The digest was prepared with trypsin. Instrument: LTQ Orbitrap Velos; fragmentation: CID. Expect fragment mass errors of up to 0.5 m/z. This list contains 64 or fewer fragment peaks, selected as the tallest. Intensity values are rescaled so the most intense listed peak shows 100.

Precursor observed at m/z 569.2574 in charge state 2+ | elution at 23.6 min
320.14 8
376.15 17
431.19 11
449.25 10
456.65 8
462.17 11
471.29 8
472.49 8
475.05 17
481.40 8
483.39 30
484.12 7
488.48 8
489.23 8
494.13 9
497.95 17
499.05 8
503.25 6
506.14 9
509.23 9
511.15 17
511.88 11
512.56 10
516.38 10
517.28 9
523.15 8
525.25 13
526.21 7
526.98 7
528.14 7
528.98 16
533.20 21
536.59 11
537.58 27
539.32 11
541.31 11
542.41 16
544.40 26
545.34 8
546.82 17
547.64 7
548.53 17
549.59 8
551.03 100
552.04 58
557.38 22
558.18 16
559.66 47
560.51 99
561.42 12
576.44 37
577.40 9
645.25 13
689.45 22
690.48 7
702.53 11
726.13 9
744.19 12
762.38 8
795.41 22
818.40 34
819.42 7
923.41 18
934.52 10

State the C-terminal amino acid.
Lysine (K)

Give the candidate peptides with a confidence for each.
DGM(ox)EITVDGGK
Assignment confidence: secure, 99%

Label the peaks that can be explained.
560.51 -> precursor-H2O²⁺; 576.44 -> y6; 818.40 -> y8; 483.39 -> y9²⁺; 689.45 -> y7; 475.05 -> y5; 376.15 -> y4; 645.25 -> b6-H2O; 511.88 -> y10²⁺; 431.19 -> b4-H2O; 449.25 -> b4; 934.52 -> b9; 577.40 -> y6 13C; 320.14 -> b3; 762.38 -> b7; 690.48 -> y7 13C; 819.42 -> y8 13C

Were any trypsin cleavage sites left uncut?
None were missed.

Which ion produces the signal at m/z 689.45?
The peak at m/z 689.45 is the ion y7, which here means the last 7 residues (ITVDGGK), charge 1+.